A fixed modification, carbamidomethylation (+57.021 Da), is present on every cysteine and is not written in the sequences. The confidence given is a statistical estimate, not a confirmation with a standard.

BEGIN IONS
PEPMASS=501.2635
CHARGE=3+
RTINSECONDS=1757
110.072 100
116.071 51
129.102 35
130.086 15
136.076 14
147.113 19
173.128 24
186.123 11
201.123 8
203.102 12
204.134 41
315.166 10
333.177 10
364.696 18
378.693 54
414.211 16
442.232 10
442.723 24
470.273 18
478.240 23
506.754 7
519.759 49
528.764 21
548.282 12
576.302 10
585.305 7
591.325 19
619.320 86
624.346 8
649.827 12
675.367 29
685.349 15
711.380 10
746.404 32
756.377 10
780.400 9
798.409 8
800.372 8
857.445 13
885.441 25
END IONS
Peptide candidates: {"REVYAHAGATLEGK": "almost certain, 99%"}
Modified residues: none; Elemental formula: C65H104N20O21; Calculated mass: 1500.7685 Da; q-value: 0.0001; From protein: Kelch-like protein 22 (KLHL22, Q53GT1); Precursor neutral mass: 1500.769 Da; Stretches of unproven order: R1-Y4
Annotation: 110.072 [imm(H)], 129.102 [y1-H2O], 130.086 [y1-NH3], 136.076 [imm(Y)], 147.113 [y1], 186.123 [y2-H2O], 204.134 [y2], 315.166 [y3-H2O], 333.177 [y3], 378.693 [b6 2+], 414.211 [b7 2+], 442.232 [y9 2+], 442.723 [b8 2+], 478.240 [b9 2+], 519.759 [b10-H2O 2+], 528.764 [b10 2+], 548.282 [b4], 576.302 [b11-H2O 2+], 585.305 [b11 2+], 591.325 [a5], 619.320 [b5], 649.827 [b12 2+], 675.367 [y7], 746.404 [y8], 756.377 [b6]

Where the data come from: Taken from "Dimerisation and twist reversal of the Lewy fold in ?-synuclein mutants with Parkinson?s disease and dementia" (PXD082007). Sample source (organism): Homo sapiens. Experimental condition: material: brain; extract: sarkosyl-insoluble fraction; method: label-free LC-MS/MS, Q Exactive Plus. Proteins were subjected to digestion with trypsin. Frag. method: HCD.